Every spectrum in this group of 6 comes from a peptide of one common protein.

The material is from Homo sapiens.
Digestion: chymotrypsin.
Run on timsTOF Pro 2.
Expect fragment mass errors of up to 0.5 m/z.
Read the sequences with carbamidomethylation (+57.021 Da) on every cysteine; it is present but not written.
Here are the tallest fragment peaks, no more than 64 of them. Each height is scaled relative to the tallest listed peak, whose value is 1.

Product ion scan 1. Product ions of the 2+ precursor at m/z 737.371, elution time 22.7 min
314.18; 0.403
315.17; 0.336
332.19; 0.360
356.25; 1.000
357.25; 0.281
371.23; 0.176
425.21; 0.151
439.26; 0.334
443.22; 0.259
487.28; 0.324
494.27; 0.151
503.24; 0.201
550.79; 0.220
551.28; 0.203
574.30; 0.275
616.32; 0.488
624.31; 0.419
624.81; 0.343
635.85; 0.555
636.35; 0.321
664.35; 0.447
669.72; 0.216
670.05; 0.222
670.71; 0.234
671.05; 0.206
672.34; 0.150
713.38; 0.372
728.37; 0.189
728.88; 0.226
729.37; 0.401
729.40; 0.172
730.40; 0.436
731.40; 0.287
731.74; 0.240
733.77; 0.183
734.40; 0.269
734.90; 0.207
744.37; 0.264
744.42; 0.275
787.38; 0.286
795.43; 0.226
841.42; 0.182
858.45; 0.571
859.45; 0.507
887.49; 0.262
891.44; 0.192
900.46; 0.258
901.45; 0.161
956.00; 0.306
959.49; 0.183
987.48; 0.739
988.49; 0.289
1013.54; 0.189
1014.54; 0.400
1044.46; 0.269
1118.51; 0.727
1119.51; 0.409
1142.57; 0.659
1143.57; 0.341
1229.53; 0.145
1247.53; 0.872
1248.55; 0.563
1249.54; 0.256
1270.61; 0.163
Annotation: 332.19 [y(3) +QGQ] | 574.30 [y(5) +LE] | 730.40 [y(6) +R] | 858.45 [y(7) +Q] | 987.48 [y(8) +E] | 494.27 [y(8)++] | 1118.51 [y(9) +M] | 1247.53 [y(10) +E] | 624.31 [y(10)++] | 356.25 [b(3) +LIE] | 487.28 [b(4) +M] | 616.32 [b(5) +E] | 744.42 [b(6) +Q] | 900.46 [b(7) +R] | 1013.54 [b(8) +L] | 1142.57 [b(9) +E] | 1270.61 [b(10) +Q] | 635.85 [b(10)++] | 664.35 [b(11)++ +G] | 314.18 [y(3)-H2O] | 443.22 [y(4)-H2O] | 841.42 [y(7)-NH3] | 1229.53 [y(10)-H2O] | 728.37 [precursor-H2O++] | 357.25 [b(3) iso1] | 901.45 [b(7) iso1] | 988.49 [y(8) iso1] | 1119.51 [y(9) iso1] | 1143.57 [b(9) iso1] | 1248.55 [y(10) iso1]
Rank 1: LIEMEQRLEQGQ
Estimated probability: 99%

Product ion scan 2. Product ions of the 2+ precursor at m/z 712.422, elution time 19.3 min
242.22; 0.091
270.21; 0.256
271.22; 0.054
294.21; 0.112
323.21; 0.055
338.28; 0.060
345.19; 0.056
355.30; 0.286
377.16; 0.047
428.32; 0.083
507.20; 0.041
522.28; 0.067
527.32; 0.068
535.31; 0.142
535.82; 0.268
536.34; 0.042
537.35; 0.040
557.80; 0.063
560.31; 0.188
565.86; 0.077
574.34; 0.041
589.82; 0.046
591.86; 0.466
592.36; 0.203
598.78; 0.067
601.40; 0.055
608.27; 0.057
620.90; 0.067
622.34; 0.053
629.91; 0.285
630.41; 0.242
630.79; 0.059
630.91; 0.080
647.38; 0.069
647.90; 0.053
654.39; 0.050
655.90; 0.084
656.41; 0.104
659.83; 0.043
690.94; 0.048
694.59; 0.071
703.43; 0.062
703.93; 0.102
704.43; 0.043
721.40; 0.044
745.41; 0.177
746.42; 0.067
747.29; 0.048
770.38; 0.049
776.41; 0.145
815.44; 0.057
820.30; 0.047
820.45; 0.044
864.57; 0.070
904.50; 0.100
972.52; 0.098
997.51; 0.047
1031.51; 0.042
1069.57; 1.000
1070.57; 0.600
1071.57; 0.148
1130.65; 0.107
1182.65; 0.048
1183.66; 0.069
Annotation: 294.21 [y(2) +KF] | 560.31 [y(4) +HE] | 745.41 [y(6) +GK] | 972.52 [y(8) +NL] | 1069.57 [y(9) +P] | 535.31 [y(9)++] | 1182.65 [y(10) +L] | 591.86 [y(10)++] | 655.90 [y(11)++ +K] | 242.22 [b(2) +IK] | 355.30 [b(3) +L] | 864.57 [b(8)] | 1130.65 [b(10) +HE] | 629.91 [b(11)++ +K] | 338.28 [b(3)-NH3] | 703.43 [precursor-H2O++] | 746.42 [y(6) iso1] | 1070.57 [y(9) iso1]
Rank 1: IKLPNLGKHEKF
Estimated probability: 99%

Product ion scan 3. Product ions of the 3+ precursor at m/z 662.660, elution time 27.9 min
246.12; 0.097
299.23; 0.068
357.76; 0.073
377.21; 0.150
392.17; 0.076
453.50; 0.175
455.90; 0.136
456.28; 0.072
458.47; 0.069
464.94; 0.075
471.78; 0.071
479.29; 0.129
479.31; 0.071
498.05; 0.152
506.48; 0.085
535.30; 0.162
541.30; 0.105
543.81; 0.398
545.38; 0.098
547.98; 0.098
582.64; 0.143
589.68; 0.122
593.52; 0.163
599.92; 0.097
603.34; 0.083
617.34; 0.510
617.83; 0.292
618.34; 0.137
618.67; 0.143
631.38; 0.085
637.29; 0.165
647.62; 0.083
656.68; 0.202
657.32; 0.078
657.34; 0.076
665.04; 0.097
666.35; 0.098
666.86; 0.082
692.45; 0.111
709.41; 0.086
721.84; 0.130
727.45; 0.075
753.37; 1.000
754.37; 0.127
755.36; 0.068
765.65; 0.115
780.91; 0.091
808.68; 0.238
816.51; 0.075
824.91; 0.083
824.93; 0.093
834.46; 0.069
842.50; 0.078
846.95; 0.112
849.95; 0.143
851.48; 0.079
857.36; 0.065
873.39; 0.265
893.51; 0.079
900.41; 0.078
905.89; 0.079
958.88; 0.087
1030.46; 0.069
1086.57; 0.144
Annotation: 541.30 [y(5)] | 753.37 [y(7) +PD] | 377.21 [y(7)++] | 900.41 [y(8) +F] | 637.29 [y(11)++ +EDE] | 873.39 [y(15)++] | 545.38 [b(4)] | 842.50 [b(7) +PAE] | 479.29 [b(8)++ +D] | 1086.57 [b(9) +E] | 543.81 [b(9)++] | 617.34 [b(10)++ +F] | 849.95 [b(15)-H2O++] | 754.37 [y(7) iso1]
Rank 1: KLRFPAEDEFPDLSAHN
Estimated probability: 99%

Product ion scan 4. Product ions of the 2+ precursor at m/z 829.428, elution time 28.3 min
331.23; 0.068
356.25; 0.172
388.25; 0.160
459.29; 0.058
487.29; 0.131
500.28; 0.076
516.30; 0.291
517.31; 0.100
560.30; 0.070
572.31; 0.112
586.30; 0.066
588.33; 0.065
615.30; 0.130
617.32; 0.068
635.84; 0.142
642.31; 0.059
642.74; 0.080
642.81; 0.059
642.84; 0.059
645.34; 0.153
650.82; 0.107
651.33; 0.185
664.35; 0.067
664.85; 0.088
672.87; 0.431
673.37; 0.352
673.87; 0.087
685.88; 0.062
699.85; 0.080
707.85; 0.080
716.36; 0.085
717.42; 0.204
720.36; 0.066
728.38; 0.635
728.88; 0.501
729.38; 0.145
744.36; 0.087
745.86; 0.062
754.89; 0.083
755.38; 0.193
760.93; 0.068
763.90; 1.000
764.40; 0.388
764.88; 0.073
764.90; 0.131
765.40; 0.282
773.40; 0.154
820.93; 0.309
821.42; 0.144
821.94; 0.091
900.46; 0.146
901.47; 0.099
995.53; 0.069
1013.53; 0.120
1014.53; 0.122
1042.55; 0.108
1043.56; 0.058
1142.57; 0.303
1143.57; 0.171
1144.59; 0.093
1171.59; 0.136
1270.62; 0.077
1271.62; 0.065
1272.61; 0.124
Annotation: 331.23 [y(3) +QAI] | 388.25 [y(4) +G] | 516.30 [y(5) +Q] | 645.34 [y(6) +E] | 1042.55 [y(9) +QRL] | 1171.59 [y(10) +E] | 586.30 [y(10)++] | 356.25 [b(3) +LIE] | 487.29 [b(4) +M] | 744.36 [b(6) +EQ] | 900.46 [b(7) +R] | 1013.53 [b(8) +L] | 1142.57 [b(9) +E] | 1270.62 [b(10) +Q] | 635.84 [b(10)++] | 664.35 [b(11)++ +G] | 728.38 [b(12)++ +Q] | 642.81 [y(11)-H2O++] | 995.53 [b(8)-H2O] | 459.29 [a(4)] | 588.33 [a(5)] | 716.36 [a(6) or y(12)++] | 763.90 [b(13)++ or y(13)-H2O++] | 820.93 [precursor-H2O++] | 517.31 [y(5) iso1] | 901.47 [b(7) iso1] | 1043.56 [y(9) iso1] | 1143.57 [b(9) iso1] | 1271.62 [b(10) iso1]
Rank 1: LIEMEQRLEQGQAI
Estimated probability: 99%

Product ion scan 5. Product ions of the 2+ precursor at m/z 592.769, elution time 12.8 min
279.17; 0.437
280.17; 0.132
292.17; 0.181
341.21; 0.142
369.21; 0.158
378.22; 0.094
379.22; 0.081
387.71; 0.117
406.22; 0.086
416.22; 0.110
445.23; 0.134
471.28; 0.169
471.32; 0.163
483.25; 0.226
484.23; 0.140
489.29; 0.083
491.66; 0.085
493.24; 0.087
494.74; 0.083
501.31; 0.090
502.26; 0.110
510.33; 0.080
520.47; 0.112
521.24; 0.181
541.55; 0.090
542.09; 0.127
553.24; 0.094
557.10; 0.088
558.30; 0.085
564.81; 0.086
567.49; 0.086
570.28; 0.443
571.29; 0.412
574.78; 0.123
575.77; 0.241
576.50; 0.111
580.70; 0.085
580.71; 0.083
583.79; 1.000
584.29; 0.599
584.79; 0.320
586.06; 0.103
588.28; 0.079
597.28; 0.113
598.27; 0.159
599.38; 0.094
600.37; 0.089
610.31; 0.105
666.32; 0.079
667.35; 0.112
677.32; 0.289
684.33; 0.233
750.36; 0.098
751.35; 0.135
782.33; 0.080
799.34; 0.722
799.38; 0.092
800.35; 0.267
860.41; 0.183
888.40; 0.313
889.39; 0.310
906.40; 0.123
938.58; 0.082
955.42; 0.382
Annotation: 279.17 [y(2) +PY] | 416.22 [y(3) +H] | 570.28 [y(5) +PG] | 684.33 [y(6) +N] | 799.34 [y(7) +D] | 955.42 [y(9) +GV] | 501.31 [b(5)] | 906.40 [b(9)] | 666.32 [y(6)-H2O] | 667.35 [y(6)-NH3] | 782.33 [y(7)-NH3] | 369.21 [b(4)-NH3] | 483.25 [b(5)-H2O] | 597.28 [b(6)-H2O] | 598.27 [b(6)-NH3] | 751.35 [b(8)-H2O] | 888.40 [b(9)-H2O] | 583.79 [precursor-H2O++]
Rank 1: QTGVDNPGHPY
Estimated probability: 99%

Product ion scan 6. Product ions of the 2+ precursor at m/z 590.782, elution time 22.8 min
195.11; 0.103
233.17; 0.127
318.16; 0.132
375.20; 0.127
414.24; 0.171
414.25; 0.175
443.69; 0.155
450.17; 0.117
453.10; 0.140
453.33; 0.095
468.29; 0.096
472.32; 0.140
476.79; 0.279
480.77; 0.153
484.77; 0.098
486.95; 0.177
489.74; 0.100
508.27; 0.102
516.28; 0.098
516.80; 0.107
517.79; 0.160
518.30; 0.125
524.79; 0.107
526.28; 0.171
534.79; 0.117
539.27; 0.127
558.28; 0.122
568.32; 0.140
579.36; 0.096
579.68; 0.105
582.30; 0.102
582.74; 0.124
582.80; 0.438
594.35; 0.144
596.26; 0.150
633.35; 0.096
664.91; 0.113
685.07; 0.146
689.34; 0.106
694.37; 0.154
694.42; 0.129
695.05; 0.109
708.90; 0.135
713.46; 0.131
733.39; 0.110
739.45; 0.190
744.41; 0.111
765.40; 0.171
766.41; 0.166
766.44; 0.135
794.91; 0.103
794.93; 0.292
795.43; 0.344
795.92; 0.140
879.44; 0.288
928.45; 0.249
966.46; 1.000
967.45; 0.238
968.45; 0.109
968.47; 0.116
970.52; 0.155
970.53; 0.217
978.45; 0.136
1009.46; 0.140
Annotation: 579.36 [y(5)] | 694.37 [y(6) +D] | 765.40 [y(7) +A] | 879.44 [y(8) +N] | 966.46 [y(9) +S] | 928.45 [b(9)] | 967.45 [y(9) iso1]
Rank 1: DVSNADRLGFS
Estimated probability: 99%

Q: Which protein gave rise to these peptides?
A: Creatine kinase B-type (CKB, P12277).

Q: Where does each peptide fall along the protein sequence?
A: KLRFPAEDEFPDLSAHN (11-27), QTGVDNPGHPY (58-68), IKLPNLGKHEKF (297-308), DVSNADRLGFS (335-345), LIEMEQRLEQGQ (360-371), LIEMEQRLEQGQAI (360-373).

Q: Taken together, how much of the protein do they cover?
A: The protein has 381 residues and they cover 65 of them (17%).